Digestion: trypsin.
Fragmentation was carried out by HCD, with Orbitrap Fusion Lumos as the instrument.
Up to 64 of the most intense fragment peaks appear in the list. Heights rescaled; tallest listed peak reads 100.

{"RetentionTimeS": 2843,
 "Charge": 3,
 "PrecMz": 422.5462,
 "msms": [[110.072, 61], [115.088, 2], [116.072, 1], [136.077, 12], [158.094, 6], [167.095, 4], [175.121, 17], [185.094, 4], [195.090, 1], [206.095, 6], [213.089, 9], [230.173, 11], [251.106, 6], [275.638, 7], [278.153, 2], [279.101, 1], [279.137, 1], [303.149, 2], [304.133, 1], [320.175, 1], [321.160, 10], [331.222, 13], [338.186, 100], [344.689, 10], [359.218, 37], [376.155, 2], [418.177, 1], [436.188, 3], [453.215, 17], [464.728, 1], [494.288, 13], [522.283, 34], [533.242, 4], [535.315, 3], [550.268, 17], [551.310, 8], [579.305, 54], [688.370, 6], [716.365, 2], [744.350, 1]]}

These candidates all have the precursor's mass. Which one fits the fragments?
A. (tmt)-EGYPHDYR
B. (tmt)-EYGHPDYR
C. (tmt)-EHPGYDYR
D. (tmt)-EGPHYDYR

It is B, (tmt)-EYGHPDYR. b and y ion matches: 6 for A, 11 for B, 5 for C and 5 for D.

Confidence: 99%
Labelled peaks:
- y1, 175.121
- y2, 338.186
- y3, 453.215
- y4, 550.268
- y4++, 275.638
- y6, 744.350
- b1, 359.218
- b2, 522.283
- b3, 579.305
- b4, 716.365
- b6++, 464.728
- y1-NH3, 158.094
- y2-H2O, 320.175
- y2-NH3, 321.160
- y3-NH3, 436.188
- y4-NH3, 533.242
- a1, 331.222
- a2, 494.288
- a3, 551.310
- a4, 688.370
- internal GH-CO, 167.095
- internal PD-CO, 185.094
- internal GH, 195.090
- internal PD, 213.089
- internal DY-CO, 251.106
- internal DY, 279.101
- internal PDY, 376.155
- Imm-H, 110.072
- Imm-Y, 136.077
- tag ion, 230.173